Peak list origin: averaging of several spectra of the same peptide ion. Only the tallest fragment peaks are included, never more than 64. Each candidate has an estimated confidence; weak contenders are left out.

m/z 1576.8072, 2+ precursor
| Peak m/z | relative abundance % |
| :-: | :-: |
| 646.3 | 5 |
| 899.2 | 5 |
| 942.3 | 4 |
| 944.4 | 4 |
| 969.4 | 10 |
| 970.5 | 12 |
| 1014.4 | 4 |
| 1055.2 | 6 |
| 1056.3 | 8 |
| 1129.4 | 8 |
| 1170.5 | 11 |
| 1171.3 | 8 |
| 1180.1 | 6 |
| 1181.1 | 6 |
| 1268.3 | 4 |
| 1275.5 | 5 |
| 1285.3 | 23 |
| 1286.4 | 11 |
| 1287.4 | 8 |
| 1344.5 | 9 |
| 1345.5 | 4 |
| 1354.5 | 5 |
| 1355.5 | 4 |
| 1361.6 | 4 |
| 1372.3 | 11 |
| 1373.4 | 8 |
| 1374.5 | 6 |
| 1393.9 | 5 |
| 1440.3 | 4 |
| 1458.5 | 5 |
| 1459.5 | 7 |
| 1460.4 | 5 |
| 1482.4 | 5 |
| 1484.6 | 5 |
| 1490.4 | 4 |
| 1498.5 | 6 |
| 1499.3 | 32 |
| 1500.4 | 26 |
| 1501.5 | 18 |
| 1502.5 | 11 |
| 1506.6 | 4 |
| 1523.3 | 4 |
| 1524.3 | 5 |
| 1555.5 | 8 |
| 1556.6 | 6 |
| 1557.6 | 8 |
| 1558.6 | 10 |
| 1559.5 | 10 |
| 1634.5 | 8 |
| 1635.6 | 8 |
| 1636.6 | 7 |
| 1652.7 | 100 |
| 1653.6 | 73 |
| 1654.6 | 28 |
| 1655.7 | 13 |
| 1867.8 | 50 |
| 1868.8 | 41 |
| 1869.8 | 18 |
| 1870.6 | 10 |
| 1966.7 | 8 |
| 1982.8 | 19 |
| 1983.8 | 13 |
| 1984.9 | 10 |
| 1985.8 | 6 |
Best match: GVPIIFADELDDSKPPPSSSMPLILQEEK 0.99
Elemental formula: C141H226N32O47S; Calculated mass: 3151.5999 Da; Backbone bonds with an ion: 11 of 28; Residues the ladder does not order: G1-V2, P3-E9, L10-D11, S18-M21, P22-I24, L25-K29
Fragment ions: 646.3 [y5] | 942.3 [b9] | 969.4 [y8] | 1285.3 [b12] | 1286.4 [b12 isotope] | 1344.5 [a13 or y12-NH3] | 1354.5 [b13-H2O] | 1355.5 [b13-H2O isotope] | 1361.6 [y12] | 1372.3 [b13] | 1373.4 [b13 isotope] | 1458.5 [y13] | 1498.5 [y27^2] | 1555.5 [y14] | 1556.6 [y14 isotope] | 1652.7 [y15] | 1653.6 [y15 isotope] | 1867.8 [y17] | 1868.8 [y17 isotope] | 1982.8 [y18] | 1983.8 [y18 isotope]

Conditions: The sample analysed here came from Rattus norvegicus. For these spectra the fragmentation method was CID. Fragments were measured at unit resolution, so match them within 0.5 m/z.